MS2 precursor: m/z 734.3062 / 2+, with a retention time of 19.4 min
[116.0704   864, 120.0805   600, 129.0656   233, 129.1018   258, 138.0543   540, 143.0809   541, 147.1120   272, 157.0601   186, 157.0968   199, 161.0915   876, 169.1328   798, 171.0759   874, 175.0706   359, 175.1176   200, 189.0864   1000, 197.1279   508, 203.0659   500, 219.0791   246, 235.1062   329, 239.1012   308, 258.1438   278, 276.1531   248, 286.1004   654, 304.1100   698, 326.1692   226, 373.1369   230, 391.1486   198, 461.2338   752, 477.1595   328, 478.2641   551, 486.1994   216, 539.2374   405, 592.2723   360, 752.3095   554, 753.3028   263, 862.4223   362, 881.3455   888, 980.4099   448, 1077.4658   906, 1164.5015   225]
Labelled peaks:
* 147.11 = y(1) +K
* 276.15 = y(2) +E
* 461.23 = y(4) +GQ
* 592.27 = y(5) +M
* 752.31 = y(6) +C(cam)
* 881.35 = y(7) +E
* 980.41 = y(8) +V
* 1077.47 = y(9) +P
* 539.24 = y(9)^2
* 1164.50 = y(10) +S
* 189.09 = b(2) +ST
* 304.11 = b(3) +D
* 391.15 = b(4) +S
* 129.10 = y(1)-H2O
* 258.14 = y(2)-H2O
* 171.08 = b(2)-H2O
* 286.10 = b(3)-H2O
* 373.14 = b(4)-H2O
* 161.09 = a(2)
* 169.13 = PV-CO internal
* 175.07 = DS-CO internal
* 197.13 = PV internal
* 203.07 = DS internal
* 326.17 = PVE internal
* 477.16 = C(cam)MGQ internal
* 486.20 = PVEC(cam) internal
Suggested sequence: STDSPVEC(cam)MGQEK (0.99)
Modifications: carbamidomethylation on C8 | Chemical formula: C57H94N16O25S2 | Intensity explained: 71% | Backbone bonds with an ion: 10 of 12 | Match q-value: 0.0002 | Protein match: Tissue factor (F3, P13726) | Location: 234-246 | Organism: Homo sapiens | Order not fixed by the main ion series: S1-T2, G10-Q11

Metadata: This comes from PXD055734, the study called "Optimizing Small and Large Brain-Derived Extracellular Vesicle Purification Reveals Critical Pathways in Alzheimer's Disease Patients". Species sampled: Homo sapiens. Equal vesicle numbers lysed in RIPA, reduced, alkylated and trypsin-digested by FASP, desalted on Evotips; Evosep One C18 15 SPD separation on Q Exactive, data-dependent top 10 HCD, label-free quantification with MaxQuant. Recorded for this sample: material: brain-derived extracellular vesicles (prefrontal cortex, post-mortem); clinical group: Alzheimer's disease; extract: enriched-small extracellular vesicles; brain dissociation enzyme: collagenase. The proteins underwent trypsin digestion. Peptides were fragmented with HCD and the spectra were recorded on Q Exactive.